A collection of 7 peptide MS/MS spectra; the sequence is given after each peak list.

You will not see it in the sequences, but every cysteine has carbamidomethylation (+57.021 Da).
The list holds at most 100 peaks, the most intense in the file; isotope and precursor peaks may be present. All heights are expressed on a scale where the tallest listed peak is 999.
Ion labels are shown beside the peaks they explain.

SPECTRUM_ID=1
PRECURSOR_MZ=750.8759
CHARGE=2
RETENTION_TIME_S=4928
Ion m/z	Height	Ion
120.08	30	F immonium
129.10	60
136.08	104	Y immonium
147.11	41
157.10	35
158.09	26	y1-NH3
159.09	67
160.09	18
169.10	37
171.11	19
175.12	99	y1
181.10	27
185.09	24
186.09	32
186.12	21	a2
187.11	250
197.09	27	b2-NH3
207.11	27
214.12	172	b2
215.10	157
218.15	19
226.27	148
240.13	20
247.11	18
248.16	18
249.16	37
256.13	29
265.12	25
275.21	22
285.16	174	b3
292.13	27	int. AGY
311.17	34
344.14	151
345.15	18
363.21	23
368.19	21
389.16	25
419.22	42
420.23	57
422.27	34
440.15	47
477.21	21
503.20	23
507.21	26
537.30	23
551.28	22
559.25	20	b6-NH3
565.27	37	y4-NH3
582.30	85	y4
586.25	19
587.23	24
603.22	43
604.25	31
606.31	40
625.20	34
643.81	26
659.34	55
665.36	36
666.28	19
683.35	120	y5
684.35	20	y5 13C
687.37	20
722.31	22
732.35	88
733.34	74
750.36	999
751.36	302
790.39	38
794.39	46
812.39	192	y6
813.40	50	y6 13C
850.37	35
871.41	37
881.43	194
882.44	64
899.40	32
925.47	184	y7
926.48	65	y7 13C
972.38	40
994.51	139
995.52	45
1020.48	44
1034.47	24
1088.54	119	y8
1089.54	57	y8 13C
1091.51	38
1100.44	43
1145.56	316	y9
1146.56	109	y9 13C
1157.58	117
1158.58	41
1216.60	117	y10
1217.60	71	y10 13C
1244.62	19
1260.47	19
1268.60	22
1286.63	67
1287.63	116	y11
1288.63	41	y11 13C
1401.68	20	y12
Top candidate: VNAAGYIETPFYR
Confidence in the match: 99%

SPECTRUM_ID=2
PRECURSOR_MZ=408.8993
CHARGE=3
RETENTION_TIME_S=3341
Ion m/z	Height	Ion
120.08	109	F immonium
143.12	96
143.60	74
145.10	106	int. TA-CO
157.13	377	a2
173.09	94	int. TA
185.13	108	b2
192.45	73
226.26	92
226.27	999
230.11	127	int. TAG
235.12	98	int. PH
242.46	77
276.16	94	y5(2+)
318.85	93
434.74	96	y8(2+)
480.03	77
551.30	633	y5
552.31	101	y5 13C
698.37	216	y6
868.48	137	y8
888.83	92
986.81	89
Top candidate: ALTAGLFPHAAR
Confidence in the match: 90%

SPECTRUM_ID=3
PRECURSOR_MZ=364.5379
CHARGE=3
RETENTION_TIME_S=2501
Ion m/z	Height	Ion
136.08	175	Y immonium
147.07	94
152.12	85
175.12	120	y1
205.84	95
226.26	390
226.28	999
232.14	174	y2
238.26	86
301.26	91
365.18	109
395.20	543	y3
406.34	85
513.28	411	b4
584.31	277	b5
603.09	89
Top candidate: QRLDALYGR
Confidence in the match: 99%

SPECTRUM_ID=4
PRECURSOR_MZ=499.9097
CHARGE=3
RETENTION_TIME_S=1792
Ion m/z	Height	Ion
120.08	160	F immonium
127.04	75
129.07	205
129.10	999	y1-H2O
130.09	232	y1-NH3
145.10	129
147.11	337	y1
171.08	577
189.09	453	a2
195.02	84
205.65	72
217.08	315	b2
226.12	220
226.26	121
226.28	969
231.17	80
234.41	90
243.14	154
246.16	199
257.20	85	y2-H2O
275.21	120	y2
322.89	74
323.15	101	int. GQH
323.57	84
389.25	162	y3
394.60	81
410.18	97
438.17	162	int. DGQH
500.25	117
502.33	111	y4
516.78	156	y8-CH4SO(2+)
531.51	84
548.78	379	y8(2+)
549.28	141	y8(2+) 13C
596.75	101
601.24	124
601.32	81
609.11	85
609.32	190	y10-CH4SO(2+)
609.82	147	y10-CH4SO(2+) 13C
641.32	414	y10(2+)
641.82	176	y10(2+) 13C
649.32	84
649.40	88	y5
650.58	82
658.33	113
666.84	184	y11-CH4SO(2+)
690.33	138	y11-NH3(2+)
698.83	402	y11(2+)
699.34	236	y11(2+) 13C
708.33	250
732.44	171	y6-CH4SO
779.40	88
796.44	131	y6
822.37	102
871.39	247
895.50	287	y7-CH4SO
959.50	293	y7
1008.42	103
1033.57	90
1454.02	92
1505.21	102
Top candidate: TDGQHYM(ox)FLNKK
Confidence in the match: 99%

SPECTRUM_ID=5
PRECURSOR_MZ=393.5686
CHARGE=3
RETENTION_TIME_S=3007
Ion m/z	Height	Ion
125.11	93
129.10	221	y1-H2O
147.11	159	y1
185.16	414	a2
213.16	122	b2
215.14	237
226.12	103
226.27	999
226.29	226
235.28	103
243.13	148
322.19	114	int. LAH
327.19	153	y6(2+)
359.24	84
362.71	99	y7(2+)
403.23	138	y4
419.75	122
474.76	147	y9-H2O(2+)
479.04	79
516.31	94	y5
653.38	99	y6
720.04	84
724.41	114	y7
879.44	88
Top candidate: VLELAHIAANK
Confidence in the match: 99%

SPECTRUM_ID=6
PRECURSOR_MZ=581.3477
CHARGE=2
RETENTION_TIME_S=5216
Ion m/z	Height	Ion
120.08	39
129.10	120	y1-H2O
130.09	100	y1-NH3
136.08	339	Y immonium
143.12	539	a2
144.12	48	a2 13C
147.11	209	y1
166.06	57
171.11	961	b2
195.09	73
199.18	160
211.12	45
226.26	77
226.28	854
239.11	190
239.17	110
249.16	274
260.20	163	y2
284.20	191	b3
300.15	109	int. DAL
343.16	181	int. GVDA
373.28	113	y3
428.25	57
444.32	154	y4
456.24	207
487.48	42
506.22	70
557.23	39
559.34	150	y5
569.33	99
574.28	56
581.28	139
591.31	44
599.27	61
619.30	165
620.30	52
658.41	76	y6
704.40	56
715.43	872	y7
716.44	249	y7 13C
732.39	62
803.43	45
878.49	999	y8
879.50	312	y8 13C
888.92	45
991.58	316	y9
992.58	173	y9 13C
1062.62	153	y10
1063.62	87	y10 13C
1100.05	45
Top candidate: VALYGVDALIK
Confidence in the match: 99%

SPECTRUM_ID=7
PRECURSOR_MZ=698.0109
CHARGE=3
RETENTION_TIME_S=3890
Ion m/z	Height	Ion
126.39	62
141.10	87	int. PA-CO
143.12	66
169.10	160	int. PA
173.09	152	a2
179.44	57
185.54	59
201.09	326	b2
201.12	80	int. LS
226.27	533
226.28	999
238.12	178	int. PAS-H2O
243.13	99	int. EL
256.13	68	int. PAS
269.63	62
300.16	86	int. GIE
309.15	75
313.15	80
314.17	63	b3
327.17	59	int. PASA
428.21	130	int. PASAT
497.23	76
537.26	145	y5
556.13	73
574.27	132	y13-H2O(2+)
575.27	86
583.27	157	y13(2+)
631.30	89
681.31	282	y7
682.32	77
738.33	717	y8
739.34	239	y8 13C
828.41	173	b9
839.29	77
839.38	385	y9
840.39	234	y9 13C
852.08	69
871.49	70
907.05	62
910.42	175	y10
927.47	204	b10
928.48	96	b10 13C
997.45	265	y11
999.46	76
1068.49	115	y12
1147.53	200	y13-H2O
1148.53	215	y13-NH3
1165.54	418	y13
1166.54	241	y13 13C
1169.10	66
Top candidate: AELSGAGIEVPASATGGSSSSTR
Confidence in the match: 99%

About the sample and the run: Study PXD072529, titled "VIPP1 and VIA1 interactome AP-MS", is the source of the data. The study's record names Synechocystis sp. PCC 6803 and Chlamydomonas reinhardtii. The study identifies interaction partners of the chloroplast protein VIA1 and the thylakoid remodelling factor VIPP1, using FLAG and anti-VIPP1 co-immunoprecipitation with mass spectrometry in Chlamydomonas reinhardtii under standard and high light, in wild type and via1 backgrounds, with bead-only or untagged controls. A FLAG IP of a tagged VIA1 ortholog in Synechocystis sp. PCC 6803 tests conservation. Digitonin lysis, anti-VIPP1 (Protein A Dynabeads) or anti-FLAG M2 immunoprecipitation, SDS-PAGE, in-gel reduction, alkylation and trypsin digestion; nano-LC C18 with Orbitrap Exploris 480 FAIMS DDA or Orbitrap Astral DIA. The sample: extract: co-immunoprecipitation eluate, in-gel trypsin digest. The proteins underwent trypsin digestion. The spectra were recorded with HCD fragmentation.